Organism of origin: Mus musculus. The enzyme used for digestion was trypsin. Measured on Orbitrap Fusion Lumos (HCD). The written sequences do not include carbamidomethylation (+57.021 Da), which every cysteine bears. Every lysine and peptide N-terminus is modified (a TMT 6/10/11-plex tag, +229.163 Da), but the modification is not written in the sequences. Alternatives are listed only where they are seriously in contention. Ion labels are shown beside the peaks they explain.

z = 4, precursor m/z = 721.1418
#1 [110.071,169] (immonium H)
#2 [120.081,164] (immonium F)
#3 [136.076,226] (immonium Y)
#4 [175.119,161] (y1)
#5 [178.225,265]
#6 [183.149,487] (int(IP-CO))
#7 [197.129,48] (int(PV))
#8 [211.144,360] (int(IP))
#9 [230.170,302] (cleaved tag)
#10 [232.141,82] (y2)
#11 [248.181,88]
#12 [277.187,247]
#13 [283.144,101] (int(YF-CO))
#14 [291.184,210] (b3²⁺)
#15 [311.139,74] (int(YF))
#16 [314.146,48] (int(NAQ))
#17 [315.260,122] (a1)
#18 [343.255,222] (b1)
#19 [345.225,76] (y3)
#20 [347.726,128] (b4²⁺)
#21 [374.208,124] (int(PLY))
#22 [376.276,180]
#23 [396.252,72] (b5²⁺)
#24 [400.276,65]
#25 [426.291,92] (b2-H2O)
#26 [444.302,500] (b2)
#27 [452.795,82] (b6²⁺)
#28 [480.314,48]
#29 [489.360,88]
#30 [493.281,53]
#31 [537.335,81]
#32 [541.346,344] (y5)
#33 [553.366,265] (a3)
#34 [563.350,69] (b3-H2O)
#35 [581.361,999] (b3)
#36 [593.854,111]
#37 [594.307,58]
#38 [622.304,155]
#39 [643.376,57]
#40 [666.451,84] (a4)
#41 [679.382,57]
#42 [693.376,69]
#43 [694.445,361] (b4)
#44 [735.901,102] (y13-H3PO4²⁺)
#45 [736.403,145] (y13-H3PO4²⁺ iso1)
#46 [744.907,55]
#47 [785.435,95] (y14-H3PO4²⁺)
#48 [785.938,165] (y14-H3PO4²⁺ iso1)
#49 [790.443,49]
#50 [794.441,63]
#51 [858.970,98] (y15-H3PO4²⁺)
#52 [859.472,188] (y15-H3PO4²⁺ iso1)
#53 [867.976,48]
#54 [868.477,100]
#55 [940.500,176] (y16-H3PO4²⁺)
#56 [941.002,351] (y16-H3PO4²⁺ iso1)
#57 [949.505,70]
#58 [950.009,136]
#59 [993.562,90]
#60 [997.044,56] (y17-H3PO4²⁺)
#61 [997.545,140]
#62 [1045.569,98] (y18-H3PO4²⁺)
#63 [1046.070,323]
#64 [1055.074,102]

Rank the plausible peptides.
1) ITHIPLYFVNAQFPRFS[Phospho]PVLGR | almost certain, 98%

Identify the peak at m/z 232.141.
The signal at m/z 232.141 is annotated y2: the last 2 residues (GR), charge 1+.

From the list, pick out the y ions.
y1, y2, y3 and y5.